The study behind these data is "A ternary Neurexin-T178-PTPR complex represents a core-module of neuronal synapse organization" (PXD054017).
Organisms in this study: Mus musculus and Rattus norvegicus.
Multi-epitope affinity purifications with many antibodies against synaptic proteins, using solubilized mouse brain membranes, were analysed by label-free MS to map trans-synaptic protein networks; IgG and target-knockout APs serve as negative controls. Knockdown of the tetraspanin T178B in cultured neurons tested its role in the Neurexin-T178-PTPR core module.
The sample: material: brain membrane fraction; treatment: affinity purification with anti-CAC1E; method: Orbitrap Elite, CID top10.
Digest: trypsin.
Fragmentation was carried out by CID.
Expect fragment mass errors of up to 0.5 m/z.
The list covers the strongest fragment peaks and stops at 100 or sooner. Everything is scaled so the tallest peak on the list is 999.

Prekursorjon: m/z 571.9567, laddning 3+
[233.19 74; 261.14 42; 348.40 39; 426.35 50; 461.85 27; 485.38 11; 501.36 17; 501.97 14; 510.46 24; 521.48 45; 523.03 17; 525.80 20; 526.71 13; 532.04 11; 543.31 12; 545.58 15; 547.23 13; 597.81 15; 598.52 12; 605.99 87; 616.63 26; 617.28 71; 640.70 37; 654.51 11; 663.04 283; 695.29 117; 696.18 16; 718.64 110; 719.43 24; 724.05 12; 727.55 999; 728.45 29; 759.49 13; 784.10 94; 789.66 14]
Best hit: FLENC[+57.0215]QARPPPAGTR
Probability correct: 99%
Could also be: none
Mass error: +3.8 ppm
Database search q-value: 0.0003
Order not shown by the fragments: C5-Q6, P9-R15
Identified fragments: 233.19 a2 | 261.14 b2 | 348.40 y7^2 | 426.35 y8^2 | 461.85 y9^2 | 510.46 b8^2 | 605.99 y11^2 | 663.04 y12^2 | 695.29 y7 | 696.18 y7 13C | 718.64 y13-H2O^2 or y13-NH3^2 | 727.55 y13^2 | 784.10 y14^2